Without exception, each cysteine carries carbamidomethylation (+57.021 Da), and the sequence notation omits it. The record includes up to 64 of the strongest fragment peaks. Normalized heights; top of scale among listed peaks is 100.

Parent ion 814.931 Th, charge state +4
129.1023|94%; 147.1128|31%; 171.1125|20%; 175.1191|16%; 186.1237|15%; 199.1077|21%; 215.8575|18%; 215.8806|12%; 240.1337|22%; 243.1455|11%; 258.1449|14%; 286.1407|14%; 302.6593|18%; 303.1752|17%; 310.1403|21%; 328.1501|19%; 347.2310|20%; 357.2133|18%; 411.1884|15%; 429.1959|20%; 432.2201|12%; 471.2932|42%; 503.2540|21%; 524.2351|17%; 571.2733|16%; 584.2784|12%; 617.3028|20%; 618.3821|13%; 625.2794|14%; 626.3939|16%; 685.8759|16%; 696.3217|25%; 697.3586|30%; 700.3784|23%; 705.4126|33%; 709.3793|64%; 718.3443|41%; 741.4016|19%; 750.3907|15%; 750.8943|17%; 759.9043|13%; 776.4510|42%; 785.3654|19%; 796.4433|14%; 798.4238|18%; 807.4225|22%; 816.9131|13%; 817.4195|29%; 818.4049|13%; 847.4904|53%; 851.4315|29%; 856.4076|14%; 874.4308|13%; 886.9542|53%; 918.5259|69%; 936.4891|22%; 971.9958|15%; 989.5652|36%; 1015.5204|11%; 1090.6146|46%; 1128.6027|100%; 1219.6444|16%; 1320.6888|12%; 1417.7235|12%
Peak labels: {"y1": 175.1191, "y3": 303.1752, "y4": 432.2201, "y5": 503.2540, "y6": 617.3028, "y7": 718.3443, "y8": 817.4195, "y11": 1128.6027, "y14^2": 685.8759, "y15^2": 750.3907, "y17^2": 851.4315, "y18^2": 886.9542, "y19^2": 936.4891, "y20^2": 971.9958, "y21^2": 1015.5204, "b2": 258.1449, "b3": 357.2133, "b6": 626.3939, "b7": 741.4016, "b27^2": 1320.6888, "b2-H2O": 240.1337, "internal GGK": 243.1455, "internal GID": 286.1407, "y15^2 13C": 750.8943}
Match: EKVVGIDLGTTNSAVAAMEGGKPTIVTNAEGAR
Match probability: 0.99
Monoisotopic mass: 3255.6769 Da
Bond coverage: 19 of 32
Source protein: Uncharacterized protein (LOC100825296, I1HKJ4)
Location: 47-79
Species: Brachypodium distachyon
Termini: one end was not made by the enzyme
Residues the ladder does not order: E1-K2, V4-I6, L8-N12, A17-M18, G20-K22, P23-I25, G31-A32

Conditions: Biological source: Brachypodium distachyon. Recorded for this sample: material: leaf; health: healthy; extract: co-immunoprecipitation eluate, in-gel trypsin digest. Proteins were digested with trypsin. Mass spectrometer Q Exactive HF, fragmentation HCD.